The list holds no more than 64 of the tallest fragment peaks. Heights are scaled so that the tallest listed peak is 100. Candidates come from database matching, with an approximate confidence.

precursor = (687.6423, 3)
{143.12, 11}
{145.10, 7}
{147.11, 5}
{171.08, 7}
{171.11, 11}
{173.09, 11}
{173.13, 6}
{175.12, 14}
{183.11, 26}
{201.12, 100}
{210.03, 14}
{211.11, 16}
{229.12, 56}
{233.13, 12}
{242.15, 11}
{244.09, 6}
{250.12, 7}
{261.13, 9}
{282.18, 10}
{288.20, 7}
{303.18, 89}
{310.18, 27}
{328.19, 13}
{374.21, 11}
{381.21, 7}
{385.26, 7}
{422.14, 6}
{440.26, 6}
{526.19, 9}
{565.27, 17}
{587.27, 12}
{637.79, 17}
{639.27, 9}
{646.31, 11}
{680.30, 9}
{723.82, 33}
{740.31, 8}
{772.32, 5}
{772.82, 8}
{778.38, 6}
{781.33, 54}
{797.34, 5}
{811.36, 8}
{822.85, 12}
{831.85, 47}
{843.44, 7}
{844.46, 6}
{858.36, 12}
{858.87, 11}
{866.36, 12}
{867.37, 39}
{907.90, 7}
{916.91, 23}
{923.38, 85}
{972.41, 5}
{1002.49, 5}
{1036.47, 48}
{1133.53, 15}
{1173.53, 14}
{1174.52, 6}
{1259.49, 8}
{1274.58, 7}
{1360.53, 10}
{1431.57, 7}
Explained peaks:
143.12	int(VA-CO)
145.10	int(AT-CO)
171.11	int(VA)
173.09	int(AT)
175.12	y1+
201.12	a2+
211.11	b2-H2O+
229.12	b2+
244.09	int(DQ)
303.18	y2+
310.18	b3-H2O+
328.19	b3+
381.21	b4-H2O+
565.27	y4+
587.27	y10++
637.79	y11++
680.30	y5+
723.82	y13++
740.31	b15-NH3++
772.32	y14-H2O++
772.82	y14-NH3++
781.33	y14++
822.85	y15-H2O++
831.85	y15++
866.36	y7+
867.37	y16++
907.90	y17-H2O++
916.91	y17++
923.38	y8+
1036.47	y9+
1173.53	y10+
1274.58	y11+
Possible peptides:
1. EVVATN(deam)GDTHLGGEDFDQR 99%
PTMs: deamidation on N6; Formula: C85H129N25O35; Precursor mass error: -1.6 ppm; Intensity explained: 74%; Source protein: Endoplasmic reticulum chaperone BiP (HSPA5, P11021); Residues: 243-261; Precursor neutral mass: 2059.905 Da; Order taken from the database: E1-V2, G7-D8, G13-E14, F16-D17

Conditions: Sample from Homo sapiens. Recorded for this sample: material: lung tissue; clinical group: lung adenocarcinoma tumor; method: nanoLC-MS/MS, Q Exactive Plus, data-dependent, label-free. Dissociation method: HCD.